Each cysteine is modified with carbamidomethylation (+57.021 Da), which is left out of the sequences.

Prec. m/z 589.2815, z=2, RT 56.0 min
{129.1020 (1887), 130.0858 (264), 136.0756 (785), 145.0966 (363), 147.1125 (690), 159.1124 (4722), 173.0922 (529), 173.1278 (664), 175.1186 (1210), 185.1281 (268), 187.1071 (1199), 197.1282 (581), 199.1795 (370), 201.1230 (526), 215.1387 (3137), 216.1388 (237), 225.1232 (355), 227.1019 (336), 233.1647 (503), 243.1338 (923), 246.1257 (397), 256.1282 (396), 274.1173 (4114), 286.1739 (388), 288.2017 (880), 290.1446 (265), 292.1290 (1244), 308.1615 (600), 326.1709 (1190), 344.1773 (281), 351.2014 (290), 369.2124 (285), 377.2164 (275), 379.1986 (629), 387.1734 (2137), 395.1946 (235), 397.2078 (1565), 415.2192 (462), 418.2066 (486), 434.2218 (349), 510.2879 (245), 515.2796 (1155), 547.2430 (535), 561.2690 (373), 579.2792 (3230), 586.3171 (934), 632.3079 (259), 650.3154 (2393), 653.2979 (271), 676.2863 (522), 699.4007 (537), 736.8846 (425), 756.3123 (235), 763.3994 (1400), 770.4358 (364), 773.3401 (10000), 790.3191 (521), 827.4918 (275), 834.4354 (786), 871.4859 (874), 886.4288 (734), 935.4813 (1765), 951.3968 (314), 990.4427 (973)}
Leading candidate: GSFLPEEQDR
ID confidence: good, 90%
Formula: C50H76N14O19 | Calculated mass: 1176.5411 Da | Bond coverage: 7 of 9 | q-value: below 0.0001 | Neutral mass: 1176.548 Da
Peaks accounted for: 773.34 (y6) | 274.12 (b3-H2O) | 387.17 (y6²⁺) | 292.13 (b3) | 175.12 (y1) | 886.43 (y7) | 547.24 (y4) | 676.29 (y5) | 418.21 (y3) | 290.14 (y2) | 756.31 (y6-NH3)
Looks chimeric with: EITALAPSTM[Oxidation]K, charge 2, m/z 589.31; its peaks: 147.11 (y1) | 243.13 (b2) | 395.19 (y3) | 415.22 (b4) | 579.28 (y5) | 650.32 (y6) | 763.40 (y7) | 834.44 (y8) | 935.48 (y9)

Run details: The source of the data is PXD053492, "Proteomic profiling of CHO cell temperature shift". Species: Cricetulus griseus. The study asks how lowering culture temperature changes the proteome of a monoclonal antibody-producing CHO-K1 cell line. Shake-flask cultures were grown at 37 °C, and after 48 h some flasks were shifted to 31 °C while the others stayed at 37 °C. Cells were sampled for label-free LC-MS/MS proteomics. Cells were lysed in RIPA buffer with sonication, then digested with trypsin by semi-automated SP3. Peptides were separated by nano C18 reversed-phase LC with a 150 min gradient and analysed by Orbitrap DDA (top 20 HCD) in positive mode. Sample details: strain: CHO-K1 (monoclonal antibody producing); material: cells; medium: SFM-II; treatment: 37 °C (no shift). The enzyme used for digestion was trypsin. Acquisition details: instrument Orbitrap Eclipse, fragmentation HCD.